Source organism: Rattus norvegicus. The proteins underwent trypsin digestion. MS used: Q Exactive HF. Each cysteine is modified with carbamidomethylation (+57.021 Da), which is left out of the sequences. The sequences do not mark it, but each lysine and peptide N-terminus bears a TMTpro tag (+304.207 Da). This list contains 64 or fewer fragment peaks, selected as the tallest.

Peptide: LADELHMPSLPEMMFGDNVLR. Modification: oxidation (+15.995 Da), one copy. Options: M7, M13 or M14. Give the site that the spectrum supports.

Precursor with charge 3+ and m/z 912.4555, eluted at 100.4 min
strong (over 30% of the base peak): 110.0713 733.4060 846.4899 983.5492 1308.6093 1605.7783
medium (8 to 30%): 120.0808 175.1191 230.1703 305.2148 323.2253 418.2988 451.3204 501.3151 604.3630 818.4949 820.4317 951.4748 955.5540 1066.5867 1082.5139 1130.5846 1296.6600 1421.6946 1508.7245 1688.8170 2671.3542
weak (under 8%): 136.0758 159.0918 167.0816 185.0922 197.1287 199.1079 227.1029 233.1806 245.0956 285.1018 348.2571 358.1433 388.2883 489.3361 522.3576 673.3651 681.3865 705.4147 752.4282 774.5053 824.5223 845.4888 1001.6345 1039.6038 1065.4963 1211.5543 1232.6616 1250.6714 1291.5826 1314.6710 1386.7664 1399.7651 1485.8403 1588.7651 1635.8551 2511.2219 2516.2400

Localized to M7: LADELHM[Oxidation]PSLPEMMFGDNVLR. With the modification on M7 there is a fit to b7+ at 1130.5846, y11+ at 1308.6093 and y14+ at 1605.7783; with it on M13 there is not. With the modification on M7 there is a fit to b7+ at 1130.5846, y11+ at 1308.6093 and y14+ at 1605.7783; with it on M14 there is not.

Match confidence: secure
Fragment ions:
* 1308.61 = y11+
* 846.49 = b5+
* 110.07 = Imm-H
* 1605.78 = y14+
* 983.55 = b6+
* 733.41 = b4+
* 1130.58 = b7+
* 501.32 = y4+
* 955.55 = a6+
* 1066.59 = b7-CH4SO+
* 604.36 = b3+
* 120.08 = Imm-F
* 1082.51 = y9+
* 1688.82 = y15-CH4SO+
* 1421.69 = y12+
* 818.49 = a5+
* 305.21 = tag ion
* 820.43 = y7+
* 175.12 = y1+
* 1508.72 = y13+
* 951.47 = y8+
* 418.30 = b1+
* 1296.66 = b9-H2O+
* 1314.67 = b9+
* 1250.67 = b9-CH4SO+
* 185.09 = int. PS
* 673.37 = y6+
* 1211.55 = y10+
* 1065.50 = y9-NH3+
* 227.10 = int. PE
* 705.41 = a4+
* 167.08 = int. PS-H2O
* 285.10 = int. HM[Oxidation]
* 489.34 = b2+
* 199.11 = int. PE-CO
* 245.10 = int. M[Oxidation]P
* 358.14 = int. PEM
* 1291.58 = y11-NH3+
* 1588.77 = y14-NH3+